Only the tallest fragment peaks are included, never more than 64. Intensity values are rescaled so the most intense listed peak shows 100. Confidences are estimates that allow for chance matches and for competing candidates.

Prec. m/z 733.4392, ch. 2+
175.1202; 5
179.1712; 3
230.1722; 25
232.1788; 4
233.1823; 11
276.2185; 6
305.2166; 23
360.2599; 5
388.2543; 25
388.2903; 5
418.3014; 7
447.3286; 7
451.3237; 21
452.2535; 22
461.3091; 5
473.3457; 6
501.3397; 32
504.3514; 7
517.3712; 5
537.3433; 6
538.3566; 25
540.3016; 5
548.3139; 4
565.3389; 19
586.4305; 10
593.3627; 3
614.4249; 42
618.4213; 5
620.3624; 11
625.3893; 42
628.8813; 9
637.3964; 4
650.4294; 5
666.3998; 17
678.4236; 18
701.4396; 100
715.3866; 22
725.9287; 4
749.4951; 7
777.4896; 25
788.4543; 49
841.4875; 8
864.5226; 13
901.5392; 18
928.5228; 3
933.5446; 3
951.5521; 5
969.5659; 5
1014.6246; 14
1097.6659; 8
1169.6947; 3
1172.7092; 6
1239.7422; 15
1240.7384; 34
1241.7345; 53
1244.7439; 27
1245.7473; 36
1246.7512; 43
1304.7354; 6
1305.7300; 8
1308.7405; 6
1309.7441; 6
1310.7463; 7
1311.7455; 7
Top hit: (tmtpro)-M(ox)LIYSSK(tmtpro)
Confidence: 50%
Other contenders: (tmtpro)-M(ox)LLYSSK(tmtpro) (prob. 50%)
The I/L forms fit the peaks equally well.
Precursor neutral mass: 1464.864 Da
Annotation (first sequence):
mz,ion
305.2166,cleaved tag
451.3237,y1
452.2535,b1
501.3397,b2-CH4SO
537.3433,a2
538.3566,y2
565.3389,b2
614.4249,b3-CH4SO
625.3893,y3
650.4294,a3
678.4236,b3
701.4396,prec-CH4SO(2+)
777.4896,b4-CH4SO
788.4543,y4
841.4875,b4
864.5226,b5-CH4SO
901.5392,y5
928.5228,b5
951.5521,b6-CH4SO
1014.6246,y6

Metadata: The sample is from Mus musculus. The sample: run type: fraction series; material: neocortex; fraction: basic pH fraction 20. The digest was prepared with trypsin. Tandem mass spectra were obtained on Orbitrap Exploris 480 by means of HCD fragmentation.